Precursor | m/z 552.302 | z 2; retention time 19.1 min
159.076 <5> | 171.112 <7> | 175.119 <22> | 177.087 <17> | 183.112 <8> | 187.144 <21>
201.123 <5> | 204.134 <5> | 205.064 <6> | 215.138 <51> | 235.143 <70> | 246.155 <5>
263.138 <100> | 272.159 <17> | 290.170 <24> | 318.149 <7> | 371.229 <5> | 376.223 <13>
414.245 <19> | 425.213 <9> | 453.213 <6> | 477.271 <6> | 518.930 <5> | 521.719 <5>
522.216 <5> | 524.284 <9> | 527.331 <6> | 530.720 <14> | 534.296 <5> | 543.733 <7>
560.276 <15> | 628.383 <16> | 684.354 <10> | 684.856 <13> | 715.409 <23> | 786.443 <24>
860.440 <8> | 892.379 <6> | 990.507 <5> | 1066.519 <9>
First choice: LGM(ox)ASTIPAAR
Reliability: fairly confident, 90%
Alternative assignments: none
Modified residues: oxidation on M3 | Chemical formula: C46H82N14O15S | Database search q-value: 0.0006 | Precursor neutral mass: 1102.589 Da | Residues the ladder does not order: P8-A9
Peak assignments: b2 171.112, y1 175.119, y2 246.155, b3 318.149, y4 414.245, y5 527.331, y6 628.383, y7 715.409, y8 786.443, y10 990.507

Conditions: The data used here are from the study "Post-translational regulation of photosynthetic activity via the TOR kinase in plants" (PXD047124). The sample derives from Nicotiana benthamiana. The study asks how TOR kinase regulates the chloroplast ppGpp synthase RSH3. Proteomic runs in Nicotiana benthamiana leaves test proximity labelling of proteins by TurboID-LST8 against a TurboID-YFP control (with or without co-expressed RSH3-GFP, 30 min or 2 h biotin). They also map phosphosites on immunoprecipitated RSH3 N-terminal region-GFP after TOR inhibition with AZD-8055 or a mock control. Conditions of this sample: material: leaf; treatment: biotin labelling; time: 2 h; extract: streptavidin enrichment of biotinylated proteins. Digestion of the proteins employed trypsin. Instrument: Q Exactive; fragmentation: HCD.